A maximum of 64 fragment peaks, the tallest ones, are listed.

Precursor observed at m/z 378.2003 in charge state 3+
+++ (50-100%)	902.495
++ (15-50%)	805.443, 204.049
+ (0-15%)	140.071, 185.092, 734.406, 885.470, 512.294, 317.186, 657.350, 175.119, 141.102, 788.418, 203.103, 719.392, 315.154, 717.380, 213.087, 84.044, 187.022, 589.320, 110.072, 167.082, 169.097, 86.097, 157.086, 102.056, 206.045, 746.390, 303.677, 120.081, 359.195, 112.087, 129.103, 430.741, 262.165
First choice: ETPAQFRQR (confidence 99%)
Modifications: none
From protein: Histone acetyltransferase KAT2A (KAT2A, Q92830)
Location: 271-279
Residues the ladder does not order: E1-T2, F6-Q8
Peak annotations: 84.044 -> Imm-E-H2O; 102.056 -> a1; 112.087 -> Imm-R-NH3; 120.081 -> Imm-F; 141.102 -> PA-CO internal; 169.097 -> PA internal; 175.119 -> y1; 203.103 -> a2; 213.087 -> b2-H2O; 303.677 -> y4++; 359.195 -> y5-NH3++; 589.320 -> y4-NH3; 717.380 -> y5-NH3; 734.406 -> y5; 788.418 -> y6-NH3; 805.443 -> y6; 885.470 -> y7-NH3; 902.495 -> y7

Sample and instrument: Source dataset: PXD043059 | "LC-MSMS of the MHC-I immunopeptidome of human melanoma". The analysed material came from Homo sapiens. Protease treatment was omitted before the peptides were measured. Data acquired on orbitrap.